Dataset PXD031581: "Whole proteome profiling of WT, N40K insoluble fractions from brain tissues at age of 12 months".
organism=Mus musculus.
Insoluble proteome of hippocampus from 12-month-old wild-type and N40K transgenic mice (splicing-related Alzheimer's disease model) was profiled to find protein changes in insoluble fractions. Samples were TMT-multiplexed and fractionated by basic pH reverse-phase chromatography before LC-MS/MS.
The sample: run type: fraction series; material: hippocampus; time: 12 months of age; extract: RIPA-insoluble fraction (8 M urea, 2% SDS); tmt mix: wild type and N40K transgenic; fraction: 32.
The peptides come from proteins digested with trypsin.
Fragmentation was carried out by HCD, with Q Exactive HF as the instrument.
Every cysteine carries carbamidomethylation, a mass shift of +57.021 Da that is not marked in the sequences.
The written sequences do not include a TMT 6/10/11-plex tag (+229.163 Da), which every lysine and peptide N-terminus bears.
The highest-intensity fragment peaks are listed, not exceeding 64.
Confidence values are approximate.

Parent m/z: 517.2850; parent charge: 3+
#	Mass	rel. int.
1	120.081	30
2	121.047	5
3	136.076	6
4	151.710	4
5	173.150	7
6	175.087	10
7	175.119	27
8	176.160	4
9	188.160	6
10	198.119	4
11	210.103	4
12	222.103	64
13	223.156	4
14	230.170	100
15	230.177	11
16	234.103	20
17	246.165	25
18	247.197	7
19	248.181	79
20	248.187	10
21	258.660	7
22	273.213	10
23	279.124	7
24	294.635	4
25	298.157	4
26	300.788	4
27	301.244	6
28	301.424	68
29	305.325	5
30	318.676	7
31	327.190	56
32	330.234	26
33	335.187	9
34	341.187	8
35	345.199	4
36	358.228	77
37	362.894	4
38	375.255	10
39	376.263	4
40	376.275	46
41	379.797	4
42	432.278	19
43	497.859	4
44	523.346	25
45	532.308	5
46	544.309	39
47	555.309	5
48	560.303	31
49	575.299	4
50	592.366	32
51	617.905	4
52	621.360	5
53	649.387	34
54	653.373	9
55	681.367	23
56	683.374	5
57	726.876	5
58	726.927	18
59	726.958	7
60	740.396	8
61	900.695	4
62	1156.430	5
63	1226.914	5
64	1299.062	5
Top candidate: QWHVSCFK
Posterior probability: 98%
Modifications: only the fixed ones | Chemical formula: C66[13C]8H110N16[15N]2O16S | Monoisotopic mass: 1548.8277 Da | Precursor error: +3.5 ppm | Intensity explained: 35% | Bonds covered: 6 of 7 | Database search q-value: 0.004 | Organism: Mus musculus
Labelled peaks:
mz,ion
230.170,intact tag
358.228,b1
376.275,y1
544.309,b2
120.081,F immonium
330.234,a1
523.346,y2
681.367,b3
653.373,a3
341.187,b3^2
683.374,y3